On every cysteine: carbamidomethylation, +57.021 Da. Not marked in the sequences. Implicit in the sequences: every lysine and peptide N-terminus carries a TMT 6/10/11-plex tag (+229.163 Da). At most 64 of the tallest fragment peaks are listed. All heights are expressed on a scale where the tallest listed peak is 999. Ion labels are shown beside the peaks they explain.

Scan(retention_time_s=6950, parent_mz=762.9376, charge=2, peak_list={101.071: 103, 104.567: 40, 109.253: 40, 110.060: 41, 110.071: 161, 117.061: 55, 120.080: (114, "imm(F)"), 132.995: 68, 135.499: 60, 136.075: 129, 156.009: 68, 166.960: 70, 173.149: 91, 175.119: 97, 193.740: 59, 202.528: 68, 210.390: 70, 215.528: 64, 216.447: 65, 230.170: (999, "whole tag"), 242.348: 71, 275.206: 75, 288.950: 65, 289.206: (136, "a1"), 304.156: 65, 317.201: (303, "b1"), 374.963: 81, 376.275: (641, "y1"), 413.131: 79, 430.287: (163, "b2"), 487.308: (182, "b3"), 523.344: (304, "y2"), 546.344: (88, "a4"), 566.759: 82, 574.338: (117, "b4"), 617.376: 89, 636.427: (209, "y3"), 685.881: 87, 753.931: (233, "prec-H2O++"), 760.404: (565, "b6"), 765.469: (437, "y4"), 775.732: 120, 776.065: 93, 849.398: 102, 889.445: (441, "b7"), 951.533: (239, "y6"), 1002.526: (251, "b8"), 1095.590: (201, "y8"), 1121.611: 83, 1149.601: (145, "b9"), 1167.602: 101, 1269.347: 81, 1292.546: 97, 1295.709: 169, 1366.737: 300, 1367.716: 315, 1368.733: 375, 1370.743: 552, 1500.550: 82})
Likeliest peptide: SLGSADELFK
Posterior probability: 0.99
Molecular formula: C63[13C]8H115N13[15N]2O21
Monoisotopic mass: 1523.8601 Da
Explained intensity: 56%
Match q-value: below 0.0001
Source protein: Early endosome antigen 1 (EEA1, A0ABI7XHW7)
Order not fixed by the main ion series: A5-D6

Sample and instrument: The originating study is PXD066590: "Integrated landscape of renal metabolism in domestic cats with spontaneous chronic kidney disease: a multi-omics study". The material is from Felis catus. Sample conditions: material: kidney cortex. Enzymatic digestion was performed using trypsin. Data acquired on Orbitrap Fusion Lumos.